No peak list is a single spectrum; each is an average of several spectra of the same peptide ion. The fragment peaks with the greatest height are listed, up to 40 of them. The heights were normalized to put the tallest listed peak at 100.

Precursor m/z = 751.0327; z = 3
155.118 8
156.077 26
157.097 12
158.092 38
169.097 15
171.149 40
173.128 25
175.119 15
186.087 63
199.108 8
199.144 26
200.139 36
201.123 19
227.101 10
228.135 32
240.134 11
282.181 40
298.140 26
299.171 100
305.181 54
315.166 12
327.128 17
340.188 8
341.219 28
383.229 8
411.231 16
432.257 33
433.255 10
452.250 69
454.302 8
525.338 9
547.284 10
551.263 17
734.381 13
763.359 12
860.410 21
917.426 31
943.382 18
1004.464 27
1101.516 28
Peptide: APEIKPSPGGN(deam)TPSGPSEDASVR
Match probability: 99%
Formula: C94H151N27O37 | Intensity explained: 31% | Cleavages seen: 10 of 22 | Residues whose order the peaks leave open: A1-P2, I4-T12, S17-E18, A20-V22
Annotation:
155.118 8 n/a
156.077 26 n/a
157.097 12 n/a
158.092 38 y1-NH3+
169.097 15 b2+
171.149 40 n/a
173.128 25 n/a
175.119 15 y1+
186.087 63 n/a
199.108 8 n/a
199.144 26 n/a
200.139 36 n/a
201.123 19 n/a
227.101 10 n/a
228.135 32 n/a
240.134 11 n/a
282.181 40 n/a
298.140 26 b3+
299.171 100 n/a
305.181 54 n/a
315.166 12 n/a
327.128 17 int PGGN(deam)
340.188 8 int PEI
341.219 28 n/a
383.229 8 n/a
411.231 16 n/a
432.257 33 y4+
433.255 10 y4+ M+1
452.250 69 n/a
454.302 8 n/a
525.338 9 n/a
547.284 10 y5+
551.263 17 y11++
734.381 13 n/a
763.359 12 y7+
860.410 21 y8+
917.426 31 y9+
943.382 18 n/a
1004.464 27 y10+
1101.516 28 y11+

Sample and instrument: Origin (species): Escherichia coli. Fragmentation type: HCD.